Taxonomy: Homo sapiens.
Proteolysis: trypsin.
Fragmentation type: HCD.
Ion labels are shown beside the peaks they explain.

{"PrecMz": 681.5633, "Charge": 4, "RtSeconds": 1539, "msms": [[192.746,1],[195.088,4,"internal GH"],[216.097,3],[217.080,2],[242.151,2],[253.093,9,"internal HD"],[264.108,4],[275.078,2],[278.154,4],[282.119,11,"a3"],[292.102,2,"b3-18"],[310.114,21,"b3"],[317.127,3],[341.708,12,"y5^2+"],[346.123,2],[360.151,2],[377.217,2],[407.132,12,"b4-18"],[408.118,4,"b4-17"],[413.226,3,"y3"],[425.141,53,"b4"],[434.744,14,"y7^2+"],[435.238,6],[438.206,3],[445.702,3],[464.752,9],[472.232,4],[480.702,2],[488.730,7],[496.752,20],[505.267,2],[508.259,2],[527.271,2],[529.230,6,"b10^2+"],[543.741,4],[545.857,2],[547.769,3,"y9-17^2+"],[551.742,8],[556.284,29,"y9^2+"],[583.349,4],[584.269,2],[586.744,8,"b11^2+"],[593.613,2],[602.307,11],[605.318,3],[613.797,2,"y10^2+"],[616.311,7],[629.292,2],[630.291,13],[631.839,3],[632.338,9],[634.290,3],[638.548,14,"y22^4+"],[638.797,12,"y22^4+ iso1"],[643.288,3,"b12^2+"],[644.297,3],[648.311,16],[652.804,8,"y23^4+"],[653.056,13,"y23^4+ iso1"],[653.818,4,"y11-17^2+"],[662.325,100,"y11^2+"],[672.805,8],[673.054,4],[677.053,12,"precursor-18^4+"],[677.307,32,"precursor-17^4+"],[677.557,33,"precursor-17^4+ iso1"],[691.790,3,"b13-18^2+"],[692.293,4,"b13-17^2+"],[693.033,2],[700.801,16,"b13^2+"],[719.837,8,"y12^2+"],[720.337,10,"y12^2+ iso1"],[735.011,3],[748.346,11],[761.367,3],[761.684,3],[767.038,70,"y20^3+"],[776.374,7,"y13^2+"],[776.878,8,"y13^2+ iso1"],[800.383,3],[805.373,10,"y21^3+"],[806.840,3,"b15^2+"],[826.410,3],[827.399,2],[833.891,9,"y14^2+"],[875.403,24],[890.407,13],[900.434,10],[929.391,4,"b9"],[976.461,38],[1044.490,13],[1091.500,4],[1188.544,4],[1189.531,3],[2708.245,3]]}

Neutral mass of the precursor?
Result 2722.224 Da; calc: (m/z − 1.00728) × 4.

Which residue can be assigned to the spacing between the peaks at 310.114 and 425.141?
The spacing comes out at 115.027. That corresponds to aspartate (D), residue mass 115.027.

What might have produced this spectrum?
{"N[Deamidated]GHDPGRGHQDLDPDNEGELRHTR": "99%"}